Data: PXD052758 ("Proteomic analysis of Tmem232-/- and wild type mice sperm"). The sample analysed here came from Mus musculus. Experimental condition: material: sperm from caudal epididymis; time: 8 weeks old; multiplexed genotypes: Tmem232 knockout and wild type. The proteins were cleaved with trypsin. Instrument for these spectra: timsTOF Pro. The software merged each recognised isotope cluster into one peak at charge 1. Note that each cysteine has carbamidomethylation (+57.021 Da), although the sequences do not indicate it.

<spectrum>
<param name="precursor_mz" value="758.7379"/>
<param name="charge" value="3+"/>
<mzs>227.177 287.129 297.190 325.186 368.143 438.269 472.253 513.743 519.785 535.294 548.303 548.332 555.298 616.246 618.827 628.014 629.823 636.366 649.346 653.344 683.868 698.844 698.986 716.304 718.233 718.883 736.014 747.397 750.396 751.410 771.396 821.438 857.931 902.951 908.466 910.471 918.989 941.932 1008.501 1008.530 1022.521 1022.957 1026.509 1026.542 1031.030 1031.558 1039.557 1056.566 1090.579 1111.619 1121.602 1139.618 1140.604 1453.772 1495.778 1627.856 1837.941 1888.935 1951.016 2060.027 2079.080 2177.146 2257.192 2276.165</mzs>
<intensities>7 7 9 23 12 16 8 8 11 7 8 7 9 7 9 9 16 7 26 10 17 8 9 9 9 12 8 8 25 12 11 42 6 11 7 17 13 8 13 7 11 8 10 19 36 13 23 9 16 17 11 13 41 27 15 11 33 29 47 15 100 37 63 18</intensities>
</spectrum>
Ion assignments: 548.303 (y5), 649.346 (y6), 750.396 (y7), 821.438 (y8), 908.466 (y9), 1022.521 (y10), 1039.557 (y19^2), 2177.146 (y20), 325.186 (b3), 438.269 (b4), 1026.509 (b9), 1139.618 (b10), 683.868 (b12^2), 1453.772 (b13), 910.471 (y17-NH3^2), 2060.027 (y19-H2O), 1031.030 (y19-NH3^2), 1008.501 (b9-H2O), 1121.602 (b10-H2O), 718.883 (b13-NH3^2), 297.190 (a3), 472.253 (internal-LSDR)
Assignment: PVQLSDRETLLNSATTSLNSK (99%)
Modifications: none
Theoretical neutral mass: 2273.1863 Da
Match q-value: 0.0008
Species: Mus musculus
Order taken from the database: S5-T9, S17-K21